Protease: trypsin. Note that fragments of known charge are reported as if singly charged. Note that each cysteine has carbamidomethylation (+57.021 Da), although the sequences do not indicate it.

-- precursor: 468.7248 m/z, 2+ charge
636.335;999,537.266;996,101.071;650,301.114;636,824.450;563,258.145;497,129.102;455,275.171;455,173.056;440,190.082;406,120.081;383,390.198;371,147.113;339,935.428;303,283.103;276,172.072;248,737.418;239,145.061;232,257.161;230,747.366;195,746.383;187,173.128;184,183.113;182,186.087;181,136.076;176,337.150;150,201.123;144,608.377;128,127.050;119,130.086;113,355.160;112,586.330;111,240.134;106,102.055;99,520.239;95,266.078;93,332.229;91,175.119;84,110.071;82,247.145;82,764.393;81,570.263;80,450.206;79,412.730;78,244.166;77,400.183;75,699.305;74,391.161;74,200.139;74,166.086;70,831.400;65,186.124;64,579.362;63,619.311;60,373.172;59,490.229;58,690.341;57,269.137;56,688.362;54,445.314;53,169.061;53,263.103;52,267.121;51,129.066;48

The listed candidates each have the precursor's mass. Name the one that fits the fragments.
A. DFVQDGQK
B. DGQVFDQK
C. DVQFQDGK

The answer is DGQVFDQK, option B. b and y ions with a match: 4 for A, 10 for B and 2 for C.

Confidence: 0.99
Identified fragments: 147.113 is y1 | 275.171 is y2 | 390.198 is y3 | 537.266 is y4 | 269.137 is y4^2+ | 636.335 is y5 | 764.393 is y6 | 173.056 is b2 | 301.114 is b3 | 400.183 is b4 | 129.102 is y1-H2O | 130.086 is y1-NH3 | 257.161 is y2-H2O | 258.145 is y2-NH3 | 373.172 is y3-NH3 | 520.239 is y4-NH3 | 619.311 is y5-NH3 | 746.383 is y6-H2O | 747.366 is y6-NH3 | 283.103 is b3-H2O | 145.061 is a2 | 186.087 is int GQ | 247.145 is int VF | 263.103 is int FD | 391.161 is int FDQ | 490.229 is int QVFD | 101.071 is imm(Q) | 120.081 is imm(F)